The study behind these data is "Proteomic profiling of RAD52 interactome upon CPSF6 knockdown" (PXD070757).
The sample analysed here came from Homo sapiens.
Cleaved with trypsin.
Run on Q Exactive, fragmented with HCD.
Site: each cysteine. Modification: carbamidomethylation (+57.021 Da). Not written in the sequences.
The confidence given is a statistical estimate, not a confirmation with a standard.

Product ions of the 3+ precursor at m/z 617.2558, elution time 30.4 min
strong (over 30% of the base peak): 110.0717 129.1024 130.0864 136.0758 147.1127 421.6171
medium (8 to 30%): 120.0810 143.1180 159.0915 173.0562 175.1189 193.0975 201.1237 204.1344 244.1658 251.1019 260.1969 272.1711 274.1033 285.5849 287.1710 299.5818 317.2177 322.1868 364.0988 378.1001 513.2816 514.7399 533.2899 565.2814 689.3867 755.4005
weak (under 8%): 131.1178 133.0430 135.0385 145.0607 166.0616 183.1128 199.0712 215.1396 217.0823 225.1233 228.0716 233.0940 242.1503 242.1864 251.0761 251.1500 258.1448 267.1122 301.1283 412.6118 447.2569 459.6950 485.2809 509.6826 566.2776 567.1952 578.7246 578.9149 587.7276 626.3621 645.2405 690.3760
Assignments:
* 147.1127 = y1+ +K
* 260.1969 = y2+ +L
* 317.2177 = y3+ +G
* 533.2899 = y5+ +SE
* 689.3867 = y7+ +GV
* 578.9149 = y16+++
* 173.0562 = b2+ +DG
* 364.0988 = b6++
* 421.6171 = b7++ +D
* 129.1024 = y1-H2O+
* 130.0864 = y1-NH3+
* 242.1864 = y2-H2O+
* 258.1448 = y5-H2O++
* 412.6118 = b7-H2O++
* 145.0607 = a2+
* 274.1033 = int SEG
* 110.0717 = H immonium
* 136.0758 = Y immonium
Top hit: DGSYHEDVGYGVSEGLK and a calcium ion in place of two protons (+37.947 Da), position not fixed by the fragments (high, 90%)
Measured neutral mass: 1848.746 Da